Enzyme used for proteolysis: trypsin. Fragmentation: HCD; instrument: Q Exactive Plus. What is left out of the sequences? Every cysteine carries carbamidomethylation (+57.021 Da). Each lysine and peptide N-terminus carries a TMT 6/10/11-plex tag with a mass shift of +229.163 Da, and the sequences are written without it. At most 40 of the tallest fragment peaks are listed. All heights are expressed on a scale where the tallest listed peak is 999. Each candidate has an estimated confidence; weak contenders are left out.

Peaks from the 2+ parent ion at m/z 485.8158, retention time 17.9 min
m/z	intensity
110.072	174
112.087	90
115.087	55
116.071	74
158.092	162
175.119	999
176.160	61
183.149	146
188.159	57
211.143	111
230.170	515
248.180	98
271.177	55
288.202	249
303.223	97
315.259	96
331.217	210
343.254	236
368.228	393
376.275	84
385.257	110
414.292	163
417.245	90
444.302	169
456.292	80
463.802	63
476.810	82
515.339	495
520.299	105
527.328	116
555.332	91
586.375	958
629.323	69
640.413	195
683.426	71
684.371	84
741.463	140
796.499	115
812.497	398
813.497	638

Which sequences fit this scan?
#1 TLAAPLR, high

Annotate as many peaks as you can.
112.087,imm. R-17
158.092,y1-17
175.119,y1
183.149,int PL-28
211.143,int PL
230.170,intact tag
271.177,y2-17
288.202,y2
303.223,a1
331.217,b1
368.228,y3-17
385.257,y3
444.302,b2
456.292,y4
476.810,precursor-18^2
515.339,b3
527.328,y5
586.375,b4
640.413,y6
683.426,b5

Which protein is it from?
Ig-like domain-containing protein (TPPNR1L, A0A8V0YKX8), residues 432 to 438; the same sequence is also encoded elsewhere (other genes: 3).